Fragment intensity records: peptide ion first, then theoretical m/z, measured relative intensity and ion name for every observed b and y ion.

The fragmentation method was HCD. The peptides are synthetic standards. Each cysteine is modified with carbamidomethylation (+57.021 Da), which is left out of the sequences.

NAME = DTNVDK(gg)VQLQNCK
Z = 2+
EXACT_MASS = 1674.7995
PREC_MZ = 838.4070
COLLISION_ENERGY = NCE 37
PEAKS
- 147.113=24 "y1"
- 217.082=50 "b2"
- 307.143=99 "y2"
- 331.125=85 "b3"
- 421.186=100 "y3"
- 430.193=27 "b4"
- 545.220=13 "b5"
- 549.245=54 "y4"
- 662.329=96 "y5"
- 790.388=63 "y6"
- 889.456=81 "y7"
- 1131.594=21 "y8"
- 1246.621=53 "y9"
- 1345.689=12 "y10"
//

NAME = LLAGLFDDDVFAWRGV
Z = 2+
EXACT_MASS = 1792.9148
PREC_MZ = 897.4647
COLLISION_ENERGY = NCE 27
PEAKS
- 227.175=100 "b2"
- 298.213=20 "b3"
- 331.209=43 "y3"
- 355.234=83 "b4"
- 468.318=21 "b5"
- 517.288=48 "y4"
- 588.325=56 "y5"
- 615.386=6 "b6"
- 663.809=4 "y11^2+"
- 730.413=4 "b7"
- 735.394=70 "y6"
- 784.381=4 "y14^2+"
- 834.462=29 "y7"
- 840.923=2 "y15^2+"
- 845.440=2 "b8"
- 949.489=25 "y8"
- 960.467=3 "b9"
- 1059.536=2 "b10"
- 1064.516=29 "y9"
- 1179.543=62 "y10"
- 1326.611=93 "y11"
- 1439.695=12 "y12"
- 1496.717=31 "y13"
- 1567.754=28 "y14"
//

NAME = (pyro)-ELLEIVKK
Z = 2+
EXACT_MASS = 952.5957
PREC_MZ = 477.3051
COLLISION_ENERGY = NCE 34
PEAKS
- 147.113=60 "y1"
- 225.123=17 "b2"
- 244.184=1 "y4^2+"
- 275.208=100 "y2"
- 308.705=4 "y5^2+"
- 338.207=40 "b3"
- 365.247=50 "y6^2+"
- 374.276=59 "y3"
- 421.789=3 "y7^2+"
- 467.250=30 "b4"
- 487.360=66 "y4"
- 580.334=6 "b5"
- 616.403=63 "y5"
- 729.487=19 "y6"
//

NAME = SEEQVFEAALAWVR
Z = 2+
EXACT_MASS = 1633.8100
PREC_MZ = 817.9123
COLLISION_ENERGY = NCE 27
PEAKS
- 175.119=6 "y1"
- 217.082=15 "b2"
- 274.187=8 "y2"
- 346.124=12 "b3"
- 460.267=19 "y3"
- 474.183=26 "b4"
- 531.304=23 "y4"
- 573.251=22 "b5"
- 644.388=16 "y5"
- 715.425=23 "y6"
- 720.320=5 "b6"
- 786.462=30 "y7"
- 849.362=3 "b7"
- 915.505=33 "y8"
- 920.400=3 "b8"
- 991.437=5 "b9"
- 1062.573=100 "y9"
- 1104.521=2 "b10"
- 1161.641=27 "y10"
- 1175.558=2 "b11"
- 1289.700=7 "y11"
- 1418.743=3 "y12"
//

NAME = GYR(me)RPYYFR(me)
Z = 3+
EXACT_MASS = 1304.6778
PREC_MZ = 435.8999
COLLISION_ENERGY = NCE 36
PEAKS
- 189.135=66 "y1"
- 221.092=13 "b2"
- 250.137=2 "y3^2+"
- 274.159=19 "b4^2+"
- 336.203=51 "y2"
- 380.195=7 "y5^2+"
- 391.209=12 "b3"
- 404.217=12 "b6^2+"
- 458.245=37 "y6^2+"
- 485.748=7 "b7^2+"
- 499.266=100 "y3"
- 662.330=55 "y4"
- 759.382=95 "y5"
//